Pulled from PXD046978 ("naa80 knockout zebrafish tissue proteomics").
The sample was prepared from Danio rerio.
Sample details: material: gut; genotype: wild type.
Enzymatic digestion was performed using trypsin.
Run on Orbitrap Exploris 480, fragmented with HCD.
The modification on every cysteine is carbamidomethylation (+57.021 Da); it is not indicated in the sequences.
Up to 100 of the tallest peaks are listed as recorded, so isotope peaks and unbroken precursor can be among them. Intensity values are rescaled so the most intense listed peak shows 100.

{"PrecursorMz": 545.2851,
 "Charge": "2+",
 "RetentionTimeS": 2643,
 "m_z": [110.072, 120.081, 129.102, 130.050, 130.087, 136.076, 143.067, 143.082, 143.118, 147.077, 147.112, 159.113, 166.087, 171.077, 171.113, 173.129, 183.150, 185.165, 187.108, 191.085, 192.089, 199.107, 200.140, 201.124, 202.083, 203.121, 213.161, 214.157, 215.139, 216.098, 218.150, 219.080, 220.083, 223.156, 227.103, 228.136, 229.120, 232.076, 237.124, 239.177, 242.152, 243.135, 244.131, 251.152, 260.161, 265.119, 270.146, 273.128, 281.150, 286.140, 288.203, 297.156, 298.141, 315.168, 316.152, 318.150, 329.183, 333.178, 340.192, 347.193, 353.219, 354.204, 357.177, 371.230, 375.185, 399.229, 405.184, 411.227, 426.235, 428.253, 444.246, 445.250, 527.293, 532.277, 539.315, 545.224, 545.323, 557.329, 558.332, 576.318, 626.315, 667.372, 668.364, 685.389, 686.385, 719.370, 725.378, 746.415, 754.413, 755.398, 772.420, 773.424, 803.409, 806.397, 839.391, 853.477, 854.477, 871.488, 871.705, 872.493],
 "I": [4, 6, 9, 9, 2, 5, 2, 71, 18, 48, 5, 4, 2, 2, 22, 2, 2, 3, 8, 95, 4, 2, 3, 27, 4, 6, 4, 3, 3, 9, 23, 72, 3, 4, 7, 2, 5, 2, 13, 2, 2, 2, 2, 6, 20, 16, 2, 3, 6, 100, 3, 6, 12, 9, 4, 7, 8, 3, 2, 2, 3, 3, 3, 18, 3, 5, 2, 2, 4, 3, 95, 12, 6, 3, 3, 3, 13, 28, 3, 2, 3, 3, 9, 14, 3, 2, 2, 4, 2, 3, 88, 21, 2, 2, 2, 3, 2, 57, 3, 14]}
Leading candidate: SMVSQLPEAK, secure
Modifications: none | Monoisotopic mass: 1088.5536 Da | Mass error: +1.9 ppm | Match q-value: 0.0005 | Peptide ends: one end was not made by the enzyme | Stretches of unproven order: S1-M2
What each peak is:
129.102 → y1-H2O
130.087 → y1-NH3
147.112 → y1
159.113 → internal-VS-CO
187.108 → internal-VS
191.085 → a2
192.089 → a2 iso1
199.107 → internal-PE-CO
200.140 → y2-H2O
201.124 → y2-NH3
214.157 → internal-QL-CO
216.098 → internal-SQ
218.150 → y2
219.080 → b2
220.083 → b2 iso1
227.103 → internal-PE
242.152 → internal-QL
297.156 → internal-VSQ-H2O
298.141 → internal-PEA
315.168 → internal-VSQ
318.150 → b3
329.183 → y3-H2O
347.193 → y3
405.184 → b4
411.227 → internal-LPEA
426.235 → y4-H2O
428.253 → internal-VSQL
444.246 → y4
445.250 → y4 iso1
539.315 → y5-H2O
557.329 → y5
558.332 → y5 iso1
667.372 → y6-H2O
668.364 → y6-NH3
685.389 → y6
754.413 → y7-H2O
755.398 → y7-NH3
772.420 → y7
773.424 → y7 iso1
853.477 → y8-H2O
854.477 → y8-H2O iso1
871.488 → y8
872.493 → y8 iso1